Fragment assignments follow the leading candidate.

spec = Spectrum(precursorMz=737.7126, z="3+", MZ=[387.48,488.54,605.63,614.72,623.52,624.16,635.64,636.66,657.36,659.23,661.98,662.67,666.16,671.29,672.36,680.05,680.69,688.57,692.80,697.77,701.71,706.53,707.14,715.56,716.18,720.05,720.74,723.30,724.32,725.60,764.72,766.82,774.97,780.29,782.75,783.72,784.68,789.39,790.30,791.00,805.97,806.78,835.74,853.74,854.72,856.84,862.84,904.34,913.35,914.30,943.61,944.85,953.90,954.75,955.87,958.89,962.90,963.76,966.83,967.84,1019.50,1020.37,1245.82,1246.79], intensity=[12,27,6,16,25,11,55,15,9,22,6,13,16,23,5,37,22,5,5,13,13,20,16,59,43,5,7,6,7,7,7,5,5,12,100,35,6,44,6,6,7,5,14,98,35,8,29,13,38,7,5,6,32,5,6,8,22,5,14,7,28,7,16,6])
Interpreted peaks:
y3 387.48
y4 488.54
y5 635.64
y6 782.75
y7 853.74
y8 966.83
y16 2+ 955.87
b11 1245.82
b11 2+ 623.52
b12 2+ 680.05
b13 2+ 715.56
b15 2+ 862.84
b16 2+ 913.35
b17 2+ 962.90
b18 2+ 1019.50
y6-H2O 764.72
y7-H2O 835.74
b11-H2O 2+ 614.72
b13-H2O 2+ 706.53
b14-H2O 2+ 780.29
b16-H2O 2+ 904.34
b17-H2O 2+ 953.90
y5 isotope 636.66
y6 isotope 783.72
y7 isotope 854.72
y8 isotope 967.84
b11 isotope 1246.79
Sequence: STLNEQEKEDAIAFFTVIR 99%
Elemental formula: C98H155N25O33 | Matched intensity: 67% | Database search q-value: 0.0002 | Neutral mass: 2210.116 Da | Order taken from the database: S1-L3, N4-A11

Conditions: Species sampled: Selaginella moellendorffii. Conditions of this sample: run type: fraction series; material: green tissue; extract: native protein extract, size exclusion chromatography; fraction: SEC fraction 23. The proteins had been digested by trypsin. The data come from Orbitrap Fusion Lumos. Fragment m/z values are accurate only to about 0.5.